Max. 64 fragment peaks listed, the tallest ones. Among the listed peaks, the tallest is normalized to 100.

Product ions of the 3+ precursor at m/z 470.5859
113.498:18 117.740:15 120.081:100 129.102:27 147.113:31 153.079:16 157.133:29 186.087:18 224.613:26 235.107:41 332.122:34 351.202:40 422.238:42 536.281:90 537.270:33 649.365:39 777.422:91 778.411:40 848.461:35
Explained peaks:
147.113 y1
351.202 y3
422.238 y4
536.281 y5
649.365 y6
777.422 y8
848.461 y9
129.102 y1-H2O
186.087 int NA
235.107 int FS
120.081 imm. F
Best hit: VDFSLAGALNAGFK [0.99]
Theoretical neutral mass: 1408.7351 Da
Precursor mass error: +0.6 ppm
Backbone bonds with an ion: 7 of 13
Neutral mass: 1408.736 Da
Stretches of unproven order: V1-L5, G7-A8, G12-F13

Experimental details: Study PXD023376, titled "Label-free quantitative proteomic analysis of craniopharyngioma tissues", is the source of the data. The sample was prepared from Homo sapiens. For digestion, trypsin was used. Acquired on Q Exactive Plus with HCD.